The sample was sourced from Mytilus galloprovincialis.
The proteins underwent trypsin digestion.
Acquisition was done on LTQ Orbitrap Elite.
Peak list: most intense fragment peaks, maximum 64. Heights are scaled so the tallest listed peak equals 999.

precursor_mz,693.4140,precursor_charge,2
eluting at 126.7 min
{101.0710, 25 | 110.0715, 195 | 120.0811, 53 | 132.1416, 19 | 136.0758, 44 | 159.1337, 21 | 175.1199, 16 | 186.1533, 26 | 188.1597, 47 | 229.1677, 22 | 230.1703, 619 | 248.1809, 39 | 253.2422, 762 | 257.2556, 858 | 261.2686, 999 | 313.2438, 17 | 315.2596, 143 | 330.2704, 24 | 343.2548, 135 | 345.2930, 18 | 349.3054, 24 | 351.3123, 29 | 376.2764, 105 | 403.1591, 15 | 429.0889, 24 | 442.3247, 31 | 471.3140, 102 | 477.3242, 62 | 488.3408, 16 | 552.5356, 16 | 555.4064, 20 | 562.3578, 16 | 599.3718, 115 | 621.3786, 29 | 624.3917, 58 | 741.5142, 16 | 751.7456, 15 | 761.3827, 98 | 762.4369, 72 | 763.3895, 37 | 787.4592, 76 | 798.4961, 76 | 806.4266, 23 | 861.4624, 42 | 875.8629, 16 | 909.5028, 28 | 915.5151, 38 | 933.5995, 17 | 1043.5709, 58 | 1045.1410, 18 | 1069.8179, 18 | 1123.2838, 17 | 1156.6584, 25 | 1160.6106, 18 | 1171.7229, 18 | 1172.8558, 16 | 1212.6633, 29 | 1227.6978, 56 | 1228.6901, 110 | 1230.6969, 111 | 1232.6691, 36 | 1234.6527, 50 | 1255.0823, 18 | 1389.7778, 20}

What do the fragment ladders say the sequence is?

The neutral mass is 1384.813 Da for the 2+ precursor at m/z 693.4140.

Reading from the C-terminal end, the y series starts at water plus a proton (19.018):
y1 376.2764: +357.2586 = K(+229.16)
y2 477.3242: +101.0478 = T
y3 624.3917: +147.0675 = F
y4 787.4592: +163.0675 = Y
y5 915.5151: +128.0559 = Q
y6 1043.5709: +128.0558 = Q
What remains between the final y ion and the whole peptide (MH+)? 342.25 = L/I with the terminal +229.16

b ions read from the N-terminal end; the starting point is a proton (1.007):
b1 343.2548: +342.2475 = L/I with the terminal +229.16
b2 471.3140: +128.0592 = Q
b3 599.3718: +128.0578 = Q
b4 762.4369: +163.0651 = Y
b5 909.5028: +147.0659 = F
(MH+ - H2O) less the final b ion: 458.31 = tentatively K(+229.16) + T, order unknown

We match the spectrum to (tmt)-IQQYFTK(tmt), calculated mass 1384.812 Da. Note that the steps do not separate L from I.

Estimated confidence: firm
Explained peaks:
376.2764	y1
477.3242	y2
624.3917	y3
787.4592	y4
915.5151	y5
1043.5709	y6
343.2548	b1
471.3140	b2
599.3718	b3
762.4369	b4
909.5028	b5
315.2596	a1
101.0710	immonium Q
120.0811	immonium F
136.0758	immonium Y
230.1703	intact tag